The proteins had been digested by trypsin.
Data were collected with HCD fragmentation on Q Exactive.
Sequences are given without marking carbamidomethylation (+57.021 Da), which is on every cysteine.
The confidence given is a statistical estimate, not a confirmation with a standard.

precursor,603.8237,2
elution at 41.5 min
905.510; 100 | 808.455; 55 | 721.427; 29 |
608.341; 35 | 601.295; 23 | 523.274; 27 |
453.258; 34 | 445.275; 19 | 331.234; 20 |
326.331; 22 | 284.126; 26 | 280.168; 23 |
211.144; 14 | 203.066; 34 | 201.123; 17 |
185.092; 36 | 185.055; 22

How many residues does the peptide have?
It has 11 residues.

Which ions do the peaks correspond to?
905.510 is y8+, 808.455 is y7+, 185.092 is internal PS, 608.341 is y5+, 203.066 is b2+, 453.258 is y8++, 721.427 is y6+, 284.126 is b3-H2O+, 185.055 is b2-H2O+, 331.234 is y3+, 445.275 is y4+, 201.123 is internal SI

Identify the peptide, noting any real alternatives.
DSVPSIYNALK
Match probability: 99%
Not ruled out: none close

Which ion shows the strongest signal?
The signal at m/z 905.510 corresponds to y8+, namely the last 8 residues (PSIYNALK), charge 1+.

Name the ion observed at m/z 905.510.
m/z: 905.510 | Ion: y8+ | Description: the last 8 residues (PSIYNALK), charge 1+

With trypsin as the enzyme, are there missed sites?
No.

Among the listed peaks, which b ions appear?
b2.